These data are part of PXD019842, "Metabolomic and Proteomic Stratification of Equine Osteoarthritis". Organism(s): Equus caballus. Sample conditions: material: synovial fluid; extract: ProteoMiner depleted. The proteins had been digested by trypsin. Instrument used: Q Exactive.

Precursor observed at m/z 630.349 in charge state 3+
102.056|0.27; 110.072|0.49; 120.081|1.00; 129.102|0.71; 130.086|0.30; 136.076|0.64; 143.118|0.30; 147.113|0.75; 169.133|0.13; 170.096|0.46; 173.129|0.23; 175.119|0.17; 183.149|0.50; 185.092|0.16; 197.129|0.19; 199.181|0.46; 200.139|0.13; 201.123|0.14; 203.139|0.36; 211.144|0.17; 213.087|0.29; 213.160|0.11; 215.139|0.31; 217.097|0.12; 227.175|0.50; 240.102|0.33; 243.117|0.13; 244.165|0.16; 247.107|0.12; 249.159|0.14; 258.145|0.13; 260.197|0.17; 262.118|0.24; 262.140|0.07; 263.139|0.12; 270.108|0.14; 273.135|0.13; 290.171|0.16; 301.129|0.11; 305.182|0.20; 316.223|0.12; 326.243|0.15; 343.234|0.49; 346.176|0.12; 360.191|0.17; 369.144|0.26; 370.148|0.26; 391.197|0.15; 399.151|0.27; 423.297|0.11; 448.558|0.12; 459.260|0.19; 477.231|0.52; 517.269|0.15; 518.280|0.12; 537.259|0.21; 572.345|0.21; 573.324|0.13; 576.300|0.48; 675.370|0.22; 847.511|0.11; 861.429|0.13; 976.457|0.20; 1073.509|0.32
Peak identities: y1 = 147.113; y1-H2O = 129.102; immonium Y = 136.076; y5 = 477.231; b2 = 227.175; y6 = 576.300; a2 = 199.181; y11 = 1073.509; y1-NH3 = 130.086; immonium E = 102.056; int. PDGE = 399.151; y7 = 675.370; y11++ = 537.259; b5-H2O = 572.345; y3 = 305.182; y10 = 976.457; b3 = 326.243; y2-NH3 = 201.123; int. PDG = 270.108; y9 = 861.429; y2-H2O = 200.139
Best candidate: LLVYTILPDGEVVGDSAK [0.99]
PTMs: none | Molecular formula: C86H141N19O28 | Calculated monoisotopic mass: 1888.0193 Da | Explained intensity: 42% | Bond coverage: 10 of 17 | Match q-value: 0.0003 | Taxon: Equus caballus | Neutral mass: 1888.025 Da